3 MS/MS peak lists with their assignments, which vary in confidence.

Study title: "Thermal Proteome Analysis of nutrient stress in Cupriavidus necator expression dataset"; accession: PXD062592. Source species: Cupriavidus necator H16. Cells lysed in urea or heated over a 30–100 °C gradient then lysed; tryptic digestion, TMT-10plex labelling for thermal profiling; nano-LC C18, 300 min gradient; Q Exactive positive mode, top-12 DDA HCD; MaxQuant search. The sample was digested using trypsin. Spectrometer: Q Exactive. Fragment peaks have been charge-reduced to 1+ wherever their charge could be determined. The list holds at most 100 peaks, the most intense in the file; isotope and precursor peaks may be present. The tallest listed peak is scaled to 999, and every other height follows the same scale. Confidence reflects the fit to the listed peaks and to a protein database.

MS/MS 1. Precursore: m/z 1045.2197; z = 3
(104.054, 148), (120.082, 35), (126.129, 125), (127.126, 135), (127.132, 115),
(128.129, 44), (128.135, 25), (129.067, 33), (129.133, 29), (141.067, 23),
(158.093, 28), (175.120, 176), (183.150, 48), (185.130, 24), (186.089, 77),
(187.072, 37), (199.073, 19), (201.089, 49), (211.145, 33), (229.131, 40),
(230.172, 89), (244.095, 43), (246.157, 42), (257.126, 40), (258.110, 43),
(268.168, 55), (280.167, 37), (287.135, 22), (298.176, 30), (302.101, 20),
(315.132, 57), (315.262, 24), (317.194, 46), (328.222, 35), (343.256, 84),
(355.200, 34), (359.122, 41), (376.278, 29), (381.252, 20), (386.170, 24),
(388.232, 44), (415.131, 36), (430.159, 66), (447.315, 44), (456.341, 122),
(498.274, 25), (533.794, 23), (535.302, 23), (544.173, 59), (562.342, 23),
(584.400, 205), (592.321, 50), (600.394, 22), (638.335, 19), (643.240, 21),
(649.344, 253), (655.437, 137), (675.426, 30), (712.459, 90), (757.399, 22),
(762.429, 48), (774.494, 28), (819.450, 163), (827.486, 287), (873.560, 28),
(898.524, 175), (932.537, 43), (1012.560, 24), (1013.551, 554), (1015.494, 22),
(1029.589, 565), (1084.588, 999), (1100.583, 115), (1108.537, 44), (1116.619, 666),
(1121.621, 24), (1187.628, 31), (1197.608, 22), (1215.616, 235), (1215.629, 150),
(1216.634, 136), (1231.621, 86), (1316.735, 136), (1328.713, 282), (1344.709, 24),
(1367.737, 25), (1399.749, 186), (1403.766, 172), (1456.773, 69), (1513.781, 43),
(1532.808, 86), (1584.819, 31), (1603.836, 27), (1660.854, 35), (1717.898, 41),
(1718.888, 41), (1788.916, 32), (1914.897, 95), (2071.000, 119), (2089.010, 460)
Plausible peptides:
1. (+229.16)-LIQAGDADAM(+15.99)LAGGAESTVSPLGIGGFAAAR via the M+1 peak [90%]
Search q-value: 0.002
Matched peaks: 104.054 [imm M]; 120.082 [imm F]; 126.129 [reporter ion]; 127.126 [reporter ion]; 127.132 [reporter ion]; 128.129 [reporter ion]; 128.135 [reporter ion]; 129.067 [internal AG]; 129.133 [reporter ion]; 158.093 [y1-NH3]; 175.120 [y1]; 183.150 [internal PL-CO]; 185.130 [internal LA]; 186.089 [internal AGG]; 187.072 [internal DA]; 201.089 [internal AE]; 211.145 [internal PL]; 229.131 [y2-NH3]; 230.172 [whole tag]; 244.095 [internal AGD]; 246.157 [y2]; 257.126 [internal QAG]; 258.110 [internal ADA]; 268.168 [internal PLG]; 280.167 [internal SPL-H2O]; 298.176 [internal SPL]; 302.101 [internal DAD]; 315.132 [internal AGDA]; 315.262 [a1]; 317.194 [y3]; 343.256 [b1]; 355.200 [internal SPLG]; 359.122 [internal GDAD]; 381.252 [internal PLGI]; 388.232 [y4]; 456.341 [b2]; 535.302 [y5]; 584.400 [b3]; 592.321 [y6]; 649.344 [y7]; 655.437 [b4]; 712.459 [b5]; 762.429 [y8]; 819.450 [y9]; 827.486 [b6]; 898.524 [b7]; 932.537 [y10]; 1012.560 [y11-NH3]; 1013.551 [b8]; 1029.589 [y11]; 1084.588 [b9]; 1116.619 [y12]; 1231.621 [b10]; 1316.735 [y14]; 1344.709 [b11]; 1403.766 [y15]; 1532.808 [y16]; 1603.836 [y17]; 1717.898 [y19]; 1718.888 [y19 13C]; 1788.916 [y20]

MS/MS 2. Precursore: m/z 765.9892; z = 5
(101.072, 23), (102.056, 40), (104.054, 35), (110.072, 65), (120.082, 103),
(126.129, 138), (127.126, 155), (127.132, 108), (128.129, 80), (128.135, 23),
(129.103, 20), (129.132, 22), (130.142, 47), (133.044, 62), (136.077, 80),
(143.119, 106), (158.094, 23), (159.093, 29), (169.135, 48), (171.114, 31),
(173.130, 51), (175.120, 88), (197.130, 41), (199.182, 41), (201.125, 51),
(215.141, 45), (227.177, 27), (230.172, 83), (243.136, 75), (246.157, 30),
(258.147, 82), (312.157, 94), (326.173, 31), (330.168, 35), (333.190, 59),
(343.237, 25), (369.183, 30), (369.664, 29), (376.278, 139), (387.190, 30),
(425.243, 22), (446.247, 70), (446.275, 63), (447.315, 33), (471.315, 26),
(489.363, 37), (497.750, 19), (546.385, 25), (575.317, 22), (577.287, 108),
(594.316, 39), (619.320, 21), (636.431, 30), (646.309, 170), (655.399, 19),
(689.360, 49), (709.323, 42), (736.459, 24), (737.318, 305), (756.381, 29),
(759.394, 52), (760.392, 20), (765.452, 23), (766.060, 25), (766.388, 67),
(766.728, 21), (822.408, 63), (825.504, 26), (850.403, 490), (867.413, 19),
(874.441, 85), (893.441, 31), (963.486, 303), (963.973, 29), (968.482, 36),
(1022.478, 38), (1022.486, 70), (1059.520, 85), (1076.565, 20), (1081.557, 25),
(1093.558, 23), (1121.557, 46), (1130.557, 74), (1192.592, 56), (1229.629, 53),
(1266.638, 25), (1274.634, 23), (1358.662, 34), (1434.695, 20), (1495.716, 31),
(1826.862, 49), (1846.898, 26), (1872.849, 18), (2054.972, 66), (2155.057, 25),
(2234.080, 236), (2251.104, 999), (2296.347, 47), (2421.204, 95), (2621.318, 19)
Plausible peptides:
1. (+229.16)-SEMC(+57.02)LILESLGIPVEVHH(+57.02)HEVAGQGQNEIGTR [70%]
2. (+229.16)-SEMC(+57.02)LILESLGIPVEVHHH(+57.02)EVAGQGQNEIGTR [10%]
3. (+229.16)-SEMC(+57.02)LILESLGIPVEVH(+57.02)HHEVAGQGQNEIGTR [10%]
Matched peaks, assuming the first: 101.072 [imm Q]; 102.056 [imm E]; 104.054 [imm M]; 110.072 [imm H]; 126.129 [reporter ion]; 127.126 [reporter ion]; 127.132 [reporter ion]; 128.129 [reporter ion]; 128.135 [reporter ion]; 129.132 [reporter ion]; 130.142 [reporter ion]; 133.044 [imm C(cam)]; 143.119 [internal LG-CO]; 158.094 [y1-NH3]; 169.135 [internal PV-CO]; 171.114 [internal LG]; 173.130 [internal SL-CO]; 175.120 [y1]; 197.130 [internal PV]; 199.182 [internal LI-CO]; 201.125 [internal SL]; 215.141 [internal LE-CO]; 227.177 [internal LI]; 230.172 [whole tag]; 243.136 [internal LE]; 258.147 [internal SLG]; 312.157 [internal LES-H2O]; 326.173 [internal PVE]; 330.168 [internal LES]; 333.190 [y3]; 387.190 [internal ESLG]; 425.243 [internal PVEV]; 446.247 [b2]; 446.275 [y4]; 575.317 [y5]; 577.287 [b3]; 689.360 [y6]; 709.323 [a4]; 737.318 [b4]; 756.381 [internal PVEVHH(+57.02)]; 822.408 [a5]; 850.403 [b5]; 874.441 [y8]; 963.486 [b6]; 1059.520 [y10]; 1076.565 [b7]; 1130.557 [y11]; 1229.629 [y12]; 1274.634 [b9-H2O]; 1358.662 [y13]; 1495.716 [y14]; 1826.862 [y16]; 2054.972 [y18]; 2234.080 [y20-NH3]; 2251.104 [y20]; 2421.204 [y22]; 2621.318 [y24]

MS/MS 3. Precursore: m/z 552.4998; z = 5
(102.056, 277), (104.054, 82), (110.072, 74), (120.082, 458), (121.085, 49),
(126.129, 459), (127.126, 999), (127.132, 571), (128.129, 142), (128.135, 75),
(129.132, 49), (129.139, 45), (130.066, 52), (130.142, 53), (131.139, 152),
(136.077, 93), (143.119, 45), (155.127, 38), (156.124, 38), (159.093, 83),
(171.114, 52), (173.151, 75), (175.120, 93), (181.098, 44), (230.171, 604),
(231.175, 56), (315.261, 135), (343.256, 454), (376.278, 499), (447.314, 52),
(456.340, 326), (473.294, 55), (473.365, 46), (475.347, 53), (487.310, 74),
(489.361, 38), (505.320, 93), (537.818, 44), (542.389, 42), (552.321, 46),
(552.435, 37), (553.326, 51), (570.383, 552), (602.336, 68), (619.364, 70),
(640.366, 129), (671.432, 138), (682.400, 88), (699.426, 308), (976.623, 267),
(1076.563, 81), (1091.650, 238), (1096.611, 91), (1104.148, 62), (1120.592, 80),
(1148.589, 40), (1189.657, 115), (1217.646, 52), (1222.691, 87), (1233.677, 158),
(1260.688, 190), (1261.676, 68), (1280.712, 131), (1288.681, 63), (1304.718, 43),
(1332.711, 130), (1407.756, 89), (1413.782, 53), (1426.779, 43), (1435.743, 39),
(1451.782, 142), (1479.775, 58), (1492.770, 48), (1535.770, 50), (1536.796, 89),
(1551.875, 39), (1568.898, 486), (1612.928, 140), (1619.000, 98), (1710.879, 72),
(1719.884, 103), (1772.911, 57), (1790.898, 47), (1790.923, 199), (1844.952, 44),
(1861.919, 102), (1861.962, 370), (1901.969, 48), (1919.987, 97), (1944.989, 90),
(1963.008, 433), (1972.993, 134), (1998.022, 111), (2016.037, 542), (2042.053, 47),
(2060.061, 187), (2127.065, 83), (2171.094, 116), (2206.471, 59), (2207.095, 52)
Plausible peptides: not identified